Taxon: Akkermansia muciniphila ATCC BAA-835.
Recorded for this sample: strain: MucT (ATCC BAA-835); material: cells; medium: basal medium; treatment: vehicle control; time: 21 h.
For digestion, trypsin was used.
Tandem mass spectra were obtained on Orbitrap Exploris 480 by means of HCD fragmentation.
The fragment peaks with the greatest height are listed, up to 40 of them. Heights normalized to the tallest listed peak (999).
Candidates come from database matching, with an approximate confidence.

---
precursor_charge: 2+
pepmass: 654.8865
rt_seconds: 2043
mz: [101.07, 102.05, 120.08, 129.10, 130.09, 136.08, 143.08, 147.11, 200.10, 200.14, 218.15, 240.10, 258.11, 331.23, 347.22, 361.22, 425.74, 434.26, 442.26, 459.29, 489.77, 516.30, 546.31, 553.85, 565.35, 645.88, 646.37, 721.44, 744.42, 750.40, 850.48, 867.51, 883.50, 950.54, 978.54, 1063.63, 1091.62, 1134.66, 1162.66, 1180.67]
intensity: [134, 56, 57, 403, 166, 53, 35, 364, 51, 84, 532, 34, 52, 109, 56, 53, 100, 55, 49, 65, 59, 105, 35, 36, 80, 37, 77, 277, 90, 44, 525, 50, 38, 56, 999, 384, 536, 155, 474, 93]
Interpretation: [Gln->pyro-Glu]-QALLRGVEQIAK (firm)
Formula: C58H101N17O17 | Backbone bonds with an ion: 6 of 11 | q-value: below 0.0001 | Protein: Chaperonin GroEL (groEL, B2UKV8) | Position in protein: 13-24 | Protein's organism: Akkermansia muciniphila | Neutral mass: 1307.758 Da | Order not shown by the fragments: Q1-R5, G6-V7
Fragment assignments:
ion	m/z
b9	978.54
b10	1091.62
y2	218.15
b8	850.48
b11	1162.66
y1-H2O	129.10
a10	1063.63
y1	147.11
b7	721.44
y1-NH3	130.09
a11	1134.66
imm Q	101.07
y3	331.23
b8++	425.74
y7	744.42
y2-H2O	200.14
b5	565.35
p-NH3++	646.37
y4	459.29
b9++	489.77
imm E	102.05
a9	950.54
b7++	361.22
int. EQ	258.11
y4-NH3	442.26
y8-NH3	883.50
p-H2O++	645.88
b10++	546.31
int. EQ-H2O	240.10